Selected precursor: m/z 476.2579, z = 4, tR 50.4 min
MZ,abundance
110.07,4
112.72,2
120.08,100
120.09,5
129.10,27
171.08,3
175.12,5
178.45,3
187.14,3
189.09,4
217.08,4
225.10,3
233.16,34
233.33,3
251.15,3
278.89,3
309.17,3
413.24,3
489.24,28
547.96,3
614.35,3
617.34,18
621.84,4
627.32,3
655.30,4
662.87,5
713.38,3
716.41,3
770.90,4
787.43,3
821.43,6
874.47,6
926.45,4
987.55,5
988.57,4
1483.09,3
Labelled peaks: {"y1 +R": 175.12, "y4 +GQE": 489.24, "y5 +K": 617.34, "y5++": 309.17, "y6 +V": 716.41, "y7 +A": 787.43, "y8 +S": 874.47, "y9 +L": 987.55, "y11+++ +HL": 413.24, "y12++ +S": 662.87, "y13++ +T": 713.38, "y14++ +D": 770.90, "y15++ +T": 821.43, "y15+++": 547.96, "a2": 233.16, "int TS-H2O": 171.08, "int TS": 189.09, "int SH": 225.10, "H immonium": 110.07, "F immonium": 120.08}
Peptide matches:
1) FLTDTSHLLSAVKGQER 0.99
Calculated monoisotopic mass: 1901.0007 Da
Error: +1.0 ppm
Explained intensity: 76%
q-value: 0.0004
Protein: Nesprin-2 (SYNE2, Q8WXH0)
Taxon: Homo sapiens
Order not shown by the fragments: F1-L2, H7-L8, G14-E16

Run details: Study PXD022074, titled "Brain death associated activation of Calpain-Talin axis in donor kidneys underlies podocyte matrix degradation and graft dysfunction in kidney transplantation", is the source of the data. The sample was taken from Homo sapiens. The sample: run type: fraction series; material: kidney cortex biopsy, pooled; fraction: gel slice 01. enzyme=trypsin. The instrument was Q Exactive HF.